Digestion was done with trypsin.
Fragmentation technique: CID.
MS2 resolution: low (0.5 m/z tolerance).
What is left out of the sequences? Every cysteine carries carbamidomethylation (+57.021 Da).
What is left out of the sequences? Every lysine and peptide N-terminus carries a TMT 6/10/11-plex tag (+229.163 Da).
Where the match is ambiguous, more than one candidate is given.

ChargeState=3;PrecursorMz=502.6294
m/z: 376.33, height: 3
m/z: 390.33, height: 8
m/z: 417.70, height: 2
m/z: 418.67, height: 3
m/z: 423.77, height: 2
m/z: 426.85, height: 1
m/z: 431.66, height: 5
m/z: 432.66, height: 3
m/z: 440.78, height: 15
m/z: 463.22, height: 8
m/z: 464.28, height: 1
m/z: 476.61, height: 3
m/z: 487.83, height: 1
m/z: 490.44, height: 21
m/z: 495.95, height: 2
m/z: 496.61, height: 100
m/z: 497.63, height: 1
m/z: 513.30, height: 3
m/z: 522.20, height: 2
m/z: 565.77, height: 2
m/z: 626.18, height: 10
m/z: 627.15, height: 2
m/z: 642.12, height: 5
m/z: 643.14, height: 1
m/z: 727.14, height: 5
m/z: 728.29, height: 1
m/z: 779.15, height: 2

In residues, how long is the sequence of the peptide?
9 residues.

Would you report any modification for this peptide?
No, none to report.

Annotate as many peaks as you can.
precursor-H2O+++ 496.61 | y6++ 490.44 | b6++ 440.78 | y3+ 626.18 | b5++ 390.33 | y2+ 463.22 | b6-H2O++ 431.66 | y4+ 727.14 | b4+ 642.12 | b7-H2O++ 513.30 | y3+ M+1 627.15 | y4+ M+1 728.29 | b4+ M+1 643.14 | y2+ M+1 464.28

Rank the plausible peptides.
AILDHTYSK
Conf.: firm, 99%

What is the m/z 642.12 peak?
m/z 642.12, ion b4+, the first 4 residues (AILD), charge 1+.

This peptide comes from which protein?
Actin-like protein 6B (Actl6b, Q99MR0), residues 98 to 106.

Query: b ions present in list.
b4, b5 and b6.